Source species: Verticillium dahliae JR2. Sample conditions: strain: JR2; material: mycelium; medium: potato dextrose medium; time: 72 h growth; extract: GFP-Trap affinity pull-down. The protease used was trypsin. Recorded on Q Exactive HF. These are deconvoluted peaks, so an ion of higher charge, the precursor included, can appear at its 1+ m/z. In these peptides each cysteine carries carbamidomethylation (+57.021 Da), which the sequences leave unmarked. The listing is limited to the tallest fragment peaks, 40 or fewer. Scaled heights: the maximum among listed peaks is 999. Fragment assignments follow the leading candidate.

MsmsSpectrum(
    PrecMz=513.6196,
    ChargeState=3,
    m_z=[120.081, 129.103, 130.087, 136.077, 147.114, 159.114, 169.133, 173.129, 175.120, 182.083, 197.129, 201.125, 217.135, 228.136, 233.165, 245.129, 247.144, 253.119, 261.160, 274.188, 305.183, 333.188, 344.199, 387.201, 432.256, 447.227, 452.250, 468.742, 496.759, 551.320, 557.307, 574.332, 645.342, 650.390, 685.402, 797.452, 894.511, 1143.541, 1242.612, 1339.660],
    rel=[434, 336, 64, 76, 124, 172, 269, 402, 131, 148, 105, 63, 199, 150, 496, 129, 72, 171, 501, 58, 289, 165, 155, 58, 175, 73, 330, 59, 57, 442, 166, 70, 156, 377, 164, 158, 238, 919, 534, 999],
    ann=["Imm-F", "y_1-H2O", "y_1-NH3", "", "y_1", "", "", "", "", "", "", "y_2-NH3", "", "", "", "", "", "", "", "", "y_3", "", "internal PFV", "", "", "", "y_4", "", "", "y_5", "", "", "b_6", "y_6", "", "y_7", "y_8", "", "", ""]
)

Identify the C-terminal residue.
K (lysine).

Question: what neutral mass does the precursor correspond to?
1537.837 Da = 3 × (m/z − 1.00728).

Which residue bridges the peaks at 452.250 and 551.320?
The peaks are 99.070 apart, matching valine (V) with residue mass 99.068.

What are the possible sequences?
  MKVQSAPFVVFSAK - 99%

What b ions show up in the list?
b6.

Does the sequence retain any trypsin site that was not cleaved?
The number of missed sites is 1: after K2.

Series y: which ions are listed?
y1, y3, y4, y5, y6, y7 and y8.

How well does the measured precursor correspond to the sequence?
Taking 513.6182 as the calculated m/z, the error equals +2.8 ppm.